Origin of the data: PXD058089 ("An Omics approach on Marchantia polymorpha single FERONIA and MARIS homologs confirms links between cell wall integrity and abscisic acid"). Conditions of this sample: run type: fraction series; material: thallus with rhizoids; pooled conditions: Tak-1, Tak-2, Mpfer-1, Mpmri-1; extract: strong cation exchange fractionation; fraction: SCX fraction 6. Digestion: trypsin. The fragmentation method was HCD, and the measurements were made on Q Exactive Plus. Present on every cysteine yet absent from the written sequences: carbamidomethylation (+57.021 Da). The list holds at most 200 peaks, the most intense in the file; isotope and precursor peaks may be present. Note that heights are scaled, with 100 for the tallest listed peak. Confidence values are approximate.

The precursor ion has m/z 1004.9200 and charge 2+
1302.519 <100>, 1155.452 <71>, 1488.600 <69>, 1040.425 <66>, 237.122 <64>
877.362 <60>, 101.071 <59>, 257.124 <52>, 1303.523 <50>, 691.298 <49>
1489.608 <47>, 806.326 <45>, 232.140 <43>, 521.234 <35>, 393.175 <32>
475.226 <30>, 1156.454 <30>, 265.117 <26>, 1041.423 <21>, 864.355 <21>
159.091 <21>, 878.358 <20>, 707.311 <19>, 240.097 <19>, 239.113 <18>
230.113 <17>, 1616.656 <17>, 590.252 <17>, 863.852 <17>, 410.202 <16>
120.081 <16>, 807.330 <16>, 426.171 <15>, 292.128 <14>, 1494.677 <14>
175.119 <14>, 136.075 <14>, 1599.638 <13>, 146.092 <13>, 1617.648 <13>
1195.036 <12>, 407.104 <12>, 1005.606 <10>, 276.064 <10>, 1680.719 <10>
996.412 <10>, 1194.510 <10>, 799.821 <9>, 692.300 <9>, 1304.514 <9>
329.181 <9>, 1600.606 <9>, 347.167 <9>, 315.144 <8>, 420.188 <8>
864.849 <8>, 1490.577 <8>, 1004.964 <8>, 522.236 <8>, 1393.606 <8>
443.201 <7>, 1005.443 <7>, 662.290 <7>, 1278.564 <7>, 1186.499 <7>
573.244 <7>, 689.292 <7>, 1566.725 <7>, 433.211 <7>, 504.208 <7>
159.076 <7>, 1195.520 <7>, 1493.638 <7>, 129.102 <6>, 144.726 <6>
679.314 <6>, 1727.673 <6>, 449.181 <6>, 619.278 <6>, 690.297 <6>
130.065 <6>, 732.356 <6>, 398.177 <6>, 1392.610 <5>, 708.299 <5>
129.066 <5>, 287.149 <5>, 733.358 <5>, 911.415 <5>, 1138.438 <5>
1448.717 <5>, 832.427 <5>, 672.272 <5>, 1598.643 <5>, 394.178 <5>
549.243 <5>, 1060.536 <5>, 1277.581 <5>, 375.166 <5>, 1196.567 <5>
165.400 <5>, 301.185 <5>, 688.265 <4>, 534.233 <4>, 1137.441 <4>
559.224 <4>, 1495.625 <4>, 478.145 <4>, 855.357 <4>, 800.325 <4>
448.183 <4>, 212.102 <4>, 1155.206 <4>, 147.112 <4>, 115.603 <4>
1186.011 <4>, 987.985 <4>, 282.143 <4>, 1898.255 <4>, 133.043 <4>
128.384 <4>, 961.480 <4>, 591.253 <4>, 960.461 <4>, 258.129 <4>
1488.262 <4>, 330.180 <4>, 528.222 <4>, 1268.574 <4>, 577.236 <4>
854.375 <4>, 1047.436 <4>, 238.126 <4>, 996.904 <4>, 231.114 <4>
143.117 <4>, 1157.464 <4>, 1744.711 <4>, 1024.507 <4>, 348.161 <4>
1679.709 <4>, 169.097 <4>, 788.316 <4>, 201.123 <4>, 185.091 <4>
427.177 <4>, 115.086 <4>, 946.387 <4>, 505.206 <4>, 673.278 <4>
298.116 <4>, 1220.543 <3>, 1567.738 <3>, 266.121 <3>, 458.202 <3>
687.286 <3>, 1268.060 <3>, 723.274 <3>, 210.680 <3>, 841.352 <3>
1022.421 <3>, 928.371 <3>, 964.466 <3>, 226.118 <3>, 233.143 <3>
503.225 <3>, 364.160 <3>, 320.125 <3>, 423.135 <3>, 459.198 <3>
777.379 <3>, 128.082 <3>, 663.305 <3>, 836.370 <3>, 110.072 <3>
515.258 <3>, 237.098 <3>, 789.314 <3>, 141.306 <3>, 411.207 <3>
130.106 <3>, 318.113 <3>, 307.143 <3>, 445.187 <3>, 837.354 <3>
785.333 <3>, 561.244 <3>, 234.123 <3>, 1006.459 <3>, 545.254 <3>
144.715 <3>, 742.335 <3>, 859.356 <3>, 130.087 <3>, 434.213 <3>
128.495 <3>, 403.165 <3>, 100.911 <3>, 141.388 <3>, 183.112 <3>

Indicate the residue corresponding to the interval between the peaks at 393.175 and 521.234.
The separation is 128.059, consistent with glutamine (Q) at residue mass 128.059.

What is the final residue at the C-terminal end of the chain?
Arginine, i.e. R.

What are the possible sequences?
TYQQWFDYADTDQDGR
Conf.: 0.99

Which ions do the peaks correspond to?
y1+ at 175.119, y2+ at 232.140, y3+ at 347.167, y4+ at 475.226, y5+ at 590.252, y6+ at 691.298, y7+ at 806.326, y8+ at 877.362, y9+ at 1040.425, y10+ at 1155.452, y11+ at 1302.519, y12+ at 1488.600, y13+ at 1616.656, y14+ at 1744.711, b2+ at 265.117, b3+ at 393.175, b4+ at 521.234, b5+ at 707.311, b6+ at 854.375, y4-NH3+ at 458.202, y7-H2O+ at 788.316, y8-H2O+ at 859.356, y9-H2O+ at 1022.421, y10-H2O+ at 1137.441, y13-H2O+ at 1598.643, y13-NH3+ at 1599.638, y13-H2O++ at 799.821, y14-NH3+ at 1727.673, y14-H2O++ at 863.852, y14-NH3++ at 864.355, b3-H2O+ at 375.166, b4-H2O+ at 503.225, b4-NH3+ at 504.208, b6-H2O+ at 836.370, b6-NH3+ at 837.354, a2+ at 237.122, a5+ at 679.314, precursor-NH3++ at 996.412, QQ internal at 257.124, QW-CO internal at 287.149, YQ internal at 292.128, QW internal at 315.144, YQQ internal at 420.188, QQW internal at 443.201, WFD internal at 449.181, QWFD internal at 577.236, Q immonium at 101.071, F immonium at 120.081, Y immonium at 136.075, W immonium at 159.091, y2+ iso1 at 233.143, a2+ iso1 at 238.126, QQ internal iso1 at 258.129, b2+ iso1 at 266.121, b3+ iso1 at 394.178, b4-NH3+ iso1 at 505.206, b4+ iso1 at 522.236, y5+ iso1 at 591.253, y6+ iso1 at 692.300, y7-H2O+ iso1 at 789.314, y13-H2O++ iso1 at 800.325, y7+ iso1 at 807.330, y14-NH3++ iso1 at 864.849, y8+ iso1 at 878.358, y9+ iso1 at 1041.423, y10-H2O+ iso1 at 1138.438, y10+ iso1 at 1156.454, y10+ iso2 at 1157.464, y11+ iso1 at 1303.523, y12+ iso1 at 1489.608, y13+ iso1 at 1617.648